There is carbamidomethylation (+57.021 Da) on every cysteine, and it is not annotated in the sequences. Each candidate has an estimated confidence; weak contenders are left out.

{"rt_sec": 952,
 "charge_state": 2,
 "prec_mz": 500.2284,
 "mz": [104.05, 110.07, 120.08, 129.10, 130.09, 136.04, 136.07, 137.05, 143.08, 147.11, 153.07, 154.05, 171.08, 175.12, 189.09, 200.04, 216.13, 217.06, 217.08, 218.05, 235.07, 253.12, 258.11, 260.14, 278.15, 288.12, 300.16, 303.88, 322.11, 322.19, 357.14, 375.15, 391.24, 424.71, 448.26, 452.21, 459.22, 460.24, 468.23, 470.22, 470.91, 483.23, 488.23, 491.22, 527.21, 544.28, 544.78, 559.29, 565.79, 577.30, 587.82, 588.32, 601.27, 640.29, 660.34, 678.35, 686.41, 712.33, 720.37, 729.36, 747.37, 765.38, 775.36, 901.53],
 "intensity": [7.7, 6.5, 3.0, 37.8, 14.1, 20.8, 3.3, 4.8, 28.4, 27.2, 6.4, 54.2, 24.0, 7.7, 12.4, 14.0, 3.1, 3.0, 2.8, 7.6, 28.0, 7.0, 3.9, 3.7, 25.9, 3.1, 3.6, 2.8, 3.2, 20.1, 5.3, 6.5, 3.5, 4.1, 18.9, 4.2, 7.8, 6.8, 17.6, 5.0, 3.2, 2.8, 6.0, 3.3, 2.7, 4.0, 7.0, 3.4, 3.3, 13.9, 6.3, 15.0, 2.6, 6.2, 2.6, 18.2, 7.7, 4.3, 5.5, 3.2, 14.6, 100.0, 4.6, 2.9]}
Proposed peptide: SM(+15.99)STEGLMK
Certainty: 0.99
Runners-up: -
Formula: C39H70N10O16S2 | Calculated monoisotopic mass: 998.4413 Da | Error: +1.0 ppm | Explained intensity: 56% | Source protein: Citrate synthase, mitochondrial (CS, O75390) | Organism: Homo sapiens | Precursor neutral mass: 998.442 Da | Order not fixed by the main ion series: S1-M2
Fragment ions: y1 = 147.11, y2 = 278.15, y3 = 391.24, y4 = 448.26, y5 = 577.30, y6 = 678.35, y7 = 765.38, b2 = 235.07, b3 = 322.11, y1-H2O = 129.10, y1-NH3 = 130.09, y2-H2O = 260.14, y5-H2O = 559.29, y6-H2O = 660.34, y7-H2O = 747.37, b2-CH4SO = 171.08, b2-H2O = 217.06, b3-CH4SO = 258.11, p-CH4SO++ = 468.23, p-H2O++ = 491.22, ST internal = 189.09, TEG internal = 288.12, EGL internal = 300.16, STEG internal = 375.15, imm(M) = 104.05

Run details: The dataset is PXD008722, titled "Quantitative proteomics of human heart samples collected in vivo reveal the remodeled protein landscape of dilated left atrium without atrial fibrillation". In terms of species, the sample is from Homo sapiens. Protease for the digest: trypsin. Note that the data were acquired on Q Exactive with HCD fragmentation.